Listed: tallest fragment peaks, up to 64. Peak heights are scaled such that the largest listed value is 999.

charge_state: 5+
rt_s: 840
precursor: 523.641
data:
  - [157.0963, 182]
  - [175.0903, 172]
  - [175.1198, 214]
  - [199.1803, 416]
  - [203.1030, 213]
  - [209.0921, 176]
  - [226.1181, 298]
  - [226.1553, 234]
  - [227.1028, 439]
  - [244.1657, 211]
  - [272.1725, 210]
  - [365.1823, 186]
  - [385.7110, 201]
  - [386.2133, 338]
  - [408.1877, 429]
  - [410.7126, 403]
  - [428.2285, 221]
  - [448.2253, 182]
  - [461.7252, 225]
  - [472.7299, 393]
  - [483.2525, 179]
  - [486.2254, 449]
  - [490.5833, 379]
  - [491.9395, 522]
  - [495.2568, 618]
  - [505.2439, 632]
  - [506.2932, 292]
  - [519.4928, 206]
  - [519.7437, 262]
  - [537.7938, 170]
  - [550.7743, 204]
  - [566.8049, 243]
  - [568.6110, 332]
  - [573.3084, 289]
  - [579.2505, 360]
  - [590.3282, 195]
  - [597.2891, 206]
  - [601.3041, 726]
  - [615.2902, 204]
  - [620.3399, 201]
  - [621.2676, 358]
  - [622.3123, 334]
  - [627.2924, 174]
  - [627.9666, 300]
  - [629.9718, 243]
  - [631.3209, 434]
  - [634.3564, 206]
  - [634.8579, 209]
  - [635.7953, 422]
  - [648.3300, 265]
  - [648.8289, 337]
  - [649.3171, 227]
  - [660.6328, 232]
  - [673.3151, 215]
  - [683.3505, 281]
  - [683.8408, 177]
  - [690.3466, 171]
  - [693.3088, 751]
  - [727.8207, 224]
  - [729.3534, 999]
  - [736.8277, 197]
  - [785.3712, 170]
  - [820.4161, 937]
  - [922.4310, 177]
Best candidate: DSVM(+15.99)HQKDEALDEENKPGGQQDK (60%)
Neutral mass: 2613.169 Da
Peak annotations: y7 at 729.3534 | b12(2+) at 693.3088 | b11(2+) at 635.7953 | b10(2+) at 579.2505 | y10(2+) at 550.7743 | y11(2+) at 615.2902 | y7(2+) at 365.1823

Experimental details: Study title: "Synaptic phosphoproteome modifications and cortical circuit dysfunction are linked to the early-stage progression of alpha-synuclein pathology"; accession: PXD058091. Sample: Mus musculus. Conditions of this sample: strain: C57; material: sensorimotor cortex homogenate; treatment: monomeric alpha-synuclein (control); time: 3 months post-injection; extract: phosphopeptide enrichment (PolyMAC). Protein digestion was performed with trypsin. Fragmentation by HCD; spectra measured on Orbitrap Fusion Lumos.